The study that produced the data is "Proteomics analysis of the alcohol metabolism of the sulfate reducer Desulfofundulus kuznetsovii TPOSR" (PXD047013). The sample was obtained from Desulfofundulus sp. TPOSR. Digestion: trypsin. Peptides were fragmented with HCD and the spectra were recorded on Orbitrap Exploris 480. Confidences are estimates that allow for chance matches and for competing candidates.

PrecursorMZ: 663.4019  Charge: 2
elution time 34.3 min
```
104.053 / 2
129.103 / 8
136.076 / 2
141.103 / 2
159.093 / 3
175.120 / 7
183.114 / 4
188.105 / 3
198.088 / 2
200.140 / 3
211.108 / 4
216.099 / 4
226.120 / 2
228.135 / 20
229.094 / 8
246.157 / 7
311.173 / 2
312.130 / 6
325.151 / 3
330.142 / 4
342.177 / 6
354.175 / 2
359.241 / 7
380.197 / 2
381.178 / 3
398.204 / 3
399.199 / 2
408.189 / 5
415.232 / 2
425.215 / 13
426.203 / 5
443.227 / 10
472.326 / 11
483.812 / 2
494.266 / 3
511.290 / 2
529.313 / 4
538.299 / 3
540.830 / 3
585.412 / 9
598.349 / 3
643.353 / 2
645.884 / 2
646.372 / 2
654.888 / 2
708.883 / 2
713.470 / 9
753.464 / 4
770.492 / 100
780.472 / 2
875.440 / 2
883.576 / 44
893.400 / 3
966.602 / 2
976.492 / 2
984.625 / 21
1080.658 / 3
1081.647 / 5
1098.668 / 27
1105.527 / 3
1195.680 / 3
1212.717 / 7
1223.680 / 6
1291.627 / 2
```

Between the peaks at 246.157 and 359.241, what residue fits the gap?
The gap is 113.084, which matches leucine or isoleucine (L/I), residue mass 113.084.

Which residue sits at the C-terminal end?
Arginine [R].

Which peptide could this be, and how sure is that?
INNTIGQILLAR (near certain)

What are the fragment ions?
770.492 = y7 | 883.576 = y8 | 1098.668 = y10 | 984.625 = y9 | 228.135 = b2 | 425.215 = b4-H2O | 472.326 = y4 | 443.227 = b4 | 585.412 = y5 | 713.470 = y6 | 229.094 = internal NN | 359.241 = y3 | 246.157 = y2 | 175.120 = y1 | 1212.717 = y11 | 312.130 = internal NNT-H2O | 342.177 = b3 | 426.203 = b4-NH3 | 1081.647 = y10-NH3 | 216.099 = internal NT | 211.108 = b2-NH3 | 330.142 = internal NNT | 753.464 = y7-NH3 | 598.349 = y11-NH3++ | 200.140 = a2 | 538.299 = b5-H2O | 1195.680 = y11-NH3 | 188.105 = internal NT-CO | 540.830 = y10-H2O++ | 325.151 = b3-NH3 | 483.812 = y9-H2O++ | 198.088 = internal NT-H2O | 415.232 = a4 | 654.888 = p-NH3++
Another precursor seems to contribute: YKGLGEMNPQQLWETTMNPEKR, 4+, precursor 663.33. Ions: 529.313 = y4 | 643.353 = y5 | 875.440 = y7 | 976.492 = y8